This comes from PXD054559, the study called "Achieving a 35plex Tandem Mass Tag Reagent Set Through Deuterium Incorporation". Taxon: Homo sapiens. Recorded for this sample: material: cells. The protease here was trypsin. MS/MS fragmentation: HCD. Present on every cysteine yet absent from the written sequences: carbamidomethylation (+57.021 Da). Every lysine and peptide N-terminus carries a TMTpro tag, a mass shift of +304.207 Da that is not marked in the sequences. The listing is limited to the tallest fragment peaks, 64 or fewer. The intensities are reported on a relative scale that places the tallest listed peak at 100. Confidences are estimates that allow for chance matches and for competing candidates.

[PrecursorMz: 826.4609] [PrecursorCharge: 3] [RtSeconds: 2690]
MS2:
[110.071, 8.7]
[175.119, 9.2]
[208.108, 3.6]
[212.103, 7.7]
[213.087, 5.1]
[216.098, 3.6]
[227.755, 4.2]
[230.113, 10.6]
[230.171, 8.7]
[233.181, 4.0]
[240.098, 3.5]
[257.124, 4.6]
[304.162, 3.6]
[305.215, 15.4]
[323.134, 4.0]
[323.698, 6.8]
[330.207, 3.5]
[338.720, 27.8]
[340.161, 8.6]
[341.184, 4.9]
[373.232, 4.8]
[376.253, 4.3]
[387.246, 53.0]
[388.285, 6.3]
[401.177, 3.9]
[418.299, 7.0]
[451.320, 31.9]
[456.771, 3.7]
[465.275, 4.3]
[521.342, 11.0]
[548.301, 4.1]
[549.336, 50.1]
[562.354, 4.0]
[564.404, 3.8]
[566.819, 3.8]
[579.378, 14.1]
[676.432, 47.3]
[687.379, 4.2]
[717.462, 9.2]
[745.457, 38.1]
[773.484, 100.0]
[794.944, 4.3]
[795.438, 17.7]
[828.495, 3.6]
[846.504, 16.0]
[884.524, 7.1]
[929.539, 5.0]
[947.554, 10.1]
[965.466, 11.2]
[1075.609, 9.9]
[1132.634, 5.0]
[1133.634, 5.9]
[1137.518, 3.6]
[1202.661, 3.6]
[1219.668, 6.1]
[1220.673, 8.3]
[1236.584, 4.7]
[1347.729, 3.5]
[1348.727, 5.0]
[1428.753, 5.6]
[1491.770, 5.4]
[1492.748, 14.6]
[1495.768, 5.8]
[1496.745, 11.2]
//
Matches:
1. PFPVTTQGSQQTQPPQK (confidence 99%)
PTMs: only the fixed ones | Mass error: +1.5 ppm | Backbone bonds with an ion: 12 of 16 | Organism: Homo sapiens | Precursor neutral mass: 2476.361 Da
Marked peaks:
| m/z | ion |
|---|---|
| 212.103 | int. TQ-H2O |
| 216.098 | int. SQ |
| 230.113 | int. TQ |
| 257.124 | int. QQ |
| 305.215 | intact tag |
| 330.207 | y3-NH3(2+) |
| 338.720 | y3(2+) |
| 387.246 | y4(2+) |
| 401.177 | int. QGSQ |
| 451.320 | y1 |
| 521.342 | a2 |
| 549.336 | b2 |
| 562.354 | y2-NH3 |
| 579.378 | y2 |
| 676.432 | y3 |
| 717.462 | a4 |
| 745.457 | b4 |
| 773.484 | y4 |
| 828.495 | b5-H2O |
| 846.504 | b5 |
| 884.524 | y5-NH3 |
| 929.539 | b6-H2O |
| 947.554 | b6 |
| 1075.609 | b7 |
| 1132.634 | b8 |
| 1133.634 | b8+i |
| 1219.668 | b9 |
| 1220.673 | b9+i |
| 1347.729 | b10 |
| 1348.727 | b10+i |